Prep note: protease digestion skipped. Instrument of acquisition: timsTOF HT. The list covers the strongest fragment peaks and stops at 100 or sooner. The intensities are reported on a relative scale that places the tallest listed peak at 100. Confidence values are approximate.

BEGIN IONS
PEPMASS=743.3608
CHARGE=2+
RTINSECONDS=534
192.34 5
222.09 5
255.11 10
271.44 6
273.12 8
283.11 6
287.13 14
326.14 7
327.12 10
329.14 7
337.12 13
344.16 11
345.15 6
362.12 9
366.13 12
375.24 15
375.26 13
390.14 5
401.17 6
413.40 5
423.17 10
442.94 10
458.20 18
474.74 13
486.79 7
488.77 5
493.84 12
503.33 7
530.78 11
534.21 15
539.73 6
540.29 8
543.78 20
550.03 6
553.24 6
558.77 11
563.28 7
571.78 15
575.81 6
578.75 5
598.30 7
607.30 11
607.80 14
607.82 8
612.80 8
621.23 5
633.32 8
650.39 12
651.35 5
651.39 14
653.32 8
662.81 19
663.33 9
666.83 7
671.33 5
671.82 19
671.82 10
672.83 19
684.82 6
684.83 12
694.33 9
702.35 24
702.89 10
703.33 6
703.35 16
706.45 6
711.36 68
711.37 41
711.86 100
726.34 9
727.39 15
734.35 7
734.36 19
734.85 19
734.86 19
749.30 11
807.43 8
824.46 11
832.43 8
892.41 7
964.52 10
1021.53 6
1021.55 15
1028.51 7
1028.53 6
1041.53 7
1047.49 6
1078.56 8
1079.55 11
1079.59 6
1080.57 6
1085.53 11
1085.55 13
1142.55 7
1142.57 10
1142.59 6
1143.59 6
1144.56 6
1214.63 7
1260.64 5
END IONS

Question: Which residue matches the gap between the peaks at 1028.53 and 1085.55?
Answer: For a gap of 57.02, the match is glycine (G), with residue mass 57.02.

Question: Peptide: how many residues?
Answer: Residues: 15.

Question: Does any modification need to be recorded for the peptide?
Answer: Yes. Modification list: oxidation on M8.

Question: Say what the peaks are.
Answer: 375.24 y3+ | 503.33 y4+ | 650.39 y5+ | 824.46 y7+ | 1028.53 y9+ | 1085.55 y10+ | 1142.57 y11+ | 571.78 y11++ | 607.30 y12++ | 671.33 y13++ | 273.12 b3+ | 344.16 b4+ | 401.17 b5+ | 458.20 b6+ | 749.30 b9+ | 684.82 b14++ | 807.43 y7-NH3+ | 964.52 y9-CH4SO+ | 1021.55 y10-CH4SO+ | 563.28 y11-NH3++ | 598.30 y12-H2O++ | 662.81 y13-NH3++ | 255.11 b3-H2O+ | 326.14 b4-H2O+ | 1047.49 b12-CH4SO+ | 734.36 precursor-H2O++ | 734.85 precursor-NH3++ | 607.80 y12++ isotope | 734.86 precursor-H2O++ isotope

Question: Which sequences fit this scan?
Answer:
1. GSQAGGGM[Oxidation]SSFKTRV - confident, 99%

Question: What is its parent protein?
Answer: Seminal vesicle secretory protein 5 (Svs5, P30933), residues 102 to 116.